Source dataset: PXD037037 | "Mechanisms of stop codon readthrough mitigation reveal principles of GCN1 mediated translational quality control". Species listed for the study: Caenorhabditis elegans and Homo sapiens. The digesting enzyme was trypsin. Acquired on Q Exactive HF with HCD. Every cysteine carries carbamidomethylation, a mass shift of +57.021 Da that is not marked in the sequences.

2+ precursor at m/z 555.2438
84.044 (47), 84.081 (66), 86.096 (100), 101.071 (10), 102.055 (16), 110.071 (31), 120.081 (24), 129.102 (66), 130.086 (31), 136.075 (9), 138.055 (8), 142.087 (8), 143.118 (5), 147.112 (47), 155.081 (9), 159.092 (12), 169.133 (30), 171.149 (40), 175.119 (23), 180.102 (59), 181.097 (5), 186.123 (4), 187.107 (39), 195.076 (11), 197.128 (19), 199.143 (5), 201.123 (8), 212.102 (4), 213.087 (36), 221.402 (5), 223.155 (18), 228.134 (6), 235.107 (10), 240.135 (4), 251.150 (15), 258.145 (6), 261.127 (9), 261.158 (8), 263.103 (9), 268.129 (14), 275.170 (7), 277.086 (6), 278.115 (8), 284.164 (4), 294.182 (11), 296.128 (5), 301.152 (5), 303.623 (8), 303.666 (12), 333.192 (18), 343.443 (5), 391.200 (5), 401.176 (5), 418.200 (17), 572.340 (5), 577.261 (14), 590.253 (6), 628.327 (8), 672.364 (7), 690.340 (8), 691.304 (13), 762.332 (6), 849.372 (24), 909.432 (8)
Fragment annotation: 175.119 y1 | 418.200 y3 | 590.253 y5 | 691.304 y6 | 762.332 y7 | 849.372 y8 | 261.127 b2 | 577.261 b6 | 401.176 y3-NH3 | 197.128 b2-CH4SO | 84.044 Imm-E-H2O | 86.096 Imm-L/I | 102.055 Imm-E
Ranked matches:
#1 LM[Oxidation]SATGDNER | fairly high, 85%
Chemical formula: C42H72N14O19S
Calculated mass: 1108.4819 Da
Share of listed intensity explained: 27%
Cleavages seen: 7 of 9
From protein: ATP-dependent RNA helicase DHX30 (DHX30, Q7L2E3)
Position in protein: 589-598
Species: Homo sapiens
Stretches of unproven order: L1-M2, N8-E9